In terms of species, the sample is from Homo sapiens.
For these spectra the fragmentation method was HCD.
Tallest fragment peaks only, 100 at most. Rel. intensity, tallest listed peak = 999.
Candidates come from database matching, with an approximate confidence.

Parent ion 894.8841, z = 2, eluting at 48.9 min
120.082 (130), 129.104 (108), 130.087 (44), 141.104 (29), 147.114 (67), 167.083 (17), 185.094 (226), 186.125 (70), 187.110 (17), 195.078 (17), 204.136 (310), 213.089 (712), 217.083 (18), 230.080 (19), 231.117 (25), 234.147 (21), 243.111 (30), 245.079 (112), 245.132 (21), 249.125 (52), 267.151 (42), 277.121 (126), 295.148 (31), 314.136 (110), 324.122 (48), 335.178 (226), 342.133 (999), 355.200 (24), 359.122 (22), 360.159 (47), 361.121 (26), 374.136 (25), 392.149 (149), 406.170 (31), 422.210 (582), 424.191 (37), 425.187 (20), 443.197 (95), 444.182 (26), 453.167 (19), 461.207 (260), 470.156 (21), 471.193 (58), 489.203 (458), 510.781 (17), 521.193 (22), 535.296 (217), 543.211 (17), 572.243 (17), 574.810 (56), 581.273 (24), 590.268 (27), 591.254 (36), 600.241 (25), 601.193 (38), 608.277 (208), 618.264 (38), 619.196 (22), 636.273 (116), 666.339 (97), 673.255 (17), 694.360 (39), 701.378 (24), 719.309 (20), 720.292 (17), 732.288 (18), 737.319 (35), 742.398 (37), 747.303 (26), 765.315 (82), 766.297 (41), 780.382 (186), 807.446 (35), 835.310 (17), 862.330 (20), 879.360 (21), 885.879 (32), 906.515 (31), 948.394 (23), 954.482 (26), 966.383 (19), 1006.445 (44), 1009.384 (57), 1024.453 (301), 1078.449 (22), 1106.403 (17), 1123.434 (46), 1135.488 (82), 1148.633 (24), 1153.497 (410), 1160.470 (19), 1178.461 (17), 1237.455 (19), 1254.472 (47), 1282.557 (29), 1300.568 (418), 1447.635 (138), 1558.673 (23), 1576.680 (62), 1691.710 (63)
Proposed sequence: PDEFFEEDNMLSMGK
Estimated probability: 0.99
Lower-ranked matches: none in contention
Molecular formula: C77H113N17O28S2
Cleavages seen: 13 of 14
Stretches of unproven order: E7-D8
Matched peaks: b3 = 342.133 | b2 = 213.089 | y4 = 422.210 | b4 = 489.203 | y11 = 1300.568 | y10 = 1153.497 | y2 = 204.136 | y9 = 1024.453 | a4 = 461.207 | a2 = 185.094 | y3 = 335.178 | y5 = 535.296 | a5 = 608.277 | y7 = 780.382 | internal DEF = 392.149 | y12 = 1447.635 | immonium F = 120.082 | internal EF = 277.121 | b5 = 636.273 | internal DE = 245.079 | a3 = 314.136 | y1-H2O = 129.104 | y6 = 666.339 | y10-H2O = 1135.488 | b6 = 765.315 | y2-H2O = 186.125 | y1 = 147.114 | y14 = 1691.710 | y13 = 1576.680 | b4-H2O = 471.193 | b8 = 1009.384 | internal EF-CO = 249.125 | b3-H2O = 324.122 | b10 = 1254.472 | b9 = 1123.434 | y9-H2O = 1006.445 | y1-NH3 = 130.087 | internal FF-CO = 267.151 | b5-H2O = 618.264 | internal EFF = 424.191 | a6 = 737.319 | prec-H2O^2+ = 885.879 | internal FF = 295.148 | y11-H2O = 1282.557 | internal DNM = 361.121 | b6-H2O = 747.303 | internal DEF-H2O = 374.136 | y13-H2O = 1558.673 | internal EDN = 359.122 | internal FEED = 521.193 | internal ML = 245.132 | internal DN = 230.080 | b10-NH3 = 1237.455 | internal DE-CO = 217.083 | b9-NH3 = 1106.403 | y2-NH3 = 187.110 | b2-H2O = 195.078